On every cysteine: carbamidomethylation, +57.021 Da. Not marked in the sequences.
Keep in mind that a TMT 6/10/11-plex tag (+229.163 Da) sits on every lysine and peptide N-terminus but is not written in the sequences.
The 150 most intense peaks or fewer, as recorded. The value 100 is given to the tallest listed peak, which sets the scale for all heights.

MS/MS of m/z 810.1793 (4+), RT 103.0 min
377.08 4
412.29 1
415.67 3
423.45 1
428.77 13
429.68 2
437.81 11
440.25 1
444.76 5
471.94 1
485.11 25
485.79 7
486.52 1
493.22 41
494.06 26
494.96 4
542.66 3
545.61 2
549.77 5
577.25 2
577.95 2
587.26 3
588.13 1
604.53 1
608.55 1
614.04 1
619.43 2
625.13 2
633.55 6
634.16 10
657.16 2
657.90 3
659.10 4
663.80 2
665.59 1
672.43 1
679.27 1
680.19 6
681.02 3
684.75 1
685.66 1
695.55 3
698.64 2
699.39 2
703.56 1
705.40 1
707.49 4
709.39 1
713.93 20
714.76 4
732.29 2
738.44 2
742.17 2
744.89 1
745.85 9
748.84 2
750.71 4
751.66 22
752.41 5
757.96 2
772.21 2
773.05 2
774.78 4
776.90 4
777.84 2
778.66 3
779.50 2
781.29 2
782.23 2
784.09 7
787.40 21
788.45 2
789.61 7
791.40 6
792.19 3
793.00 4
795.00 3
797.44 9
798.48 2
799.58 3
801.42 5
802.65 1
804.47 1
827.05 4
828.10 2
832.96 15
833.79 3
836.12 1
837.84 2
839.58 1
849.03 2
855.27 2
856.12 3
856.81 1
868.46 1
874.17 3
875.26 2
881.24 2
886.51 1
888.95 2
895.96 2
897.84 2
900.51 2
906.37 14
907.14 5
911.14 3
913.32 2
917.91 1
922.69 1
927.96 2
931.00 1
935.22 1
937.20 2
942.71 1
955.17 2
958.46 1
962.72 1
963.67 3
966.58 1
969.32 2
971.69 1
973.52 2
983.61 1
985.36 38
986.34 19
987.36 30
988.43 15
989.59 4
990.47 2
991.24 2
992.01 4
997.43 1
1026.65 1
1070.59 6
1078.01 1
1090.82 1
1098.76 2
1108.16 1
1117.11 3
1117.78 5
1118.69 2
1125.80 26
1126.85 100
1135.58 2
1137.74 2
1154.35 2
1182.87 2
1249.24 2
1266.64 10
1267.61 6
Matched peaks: b1 = 377.08 | b6(2+) = 437.81 | y9(2+) = 493.22 | b12(2+) = 713.93 | b13(2+) = 787.40 | y7 = 791.40 | y15(2+) = 832.96 | y16(2+) = 906.37 | y9 = 985.36 | y9 isotope = 986.34 | b7 = 987.36 | b7 isotope = 988.43 | y21(2+) = 1125.80 | b19(2+) = 1126.85
Shortlist:
- FPGQNTLPGDGLFPLNNQLPPPSSTFPR, probability 0.90
PTMs: only the fixed ones | Intensity explained: 45% | Species: Mus musculus | Measured neutral mass: 3236.688 Da

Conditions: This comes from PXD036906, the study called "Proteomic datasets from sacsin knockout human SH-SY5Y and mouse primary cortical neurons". Sample source (organism): Mus musculus. Proteins were cut into peptides with trypsin. Fragmentation | CID. Fragment tolerance: 0.5 m/z.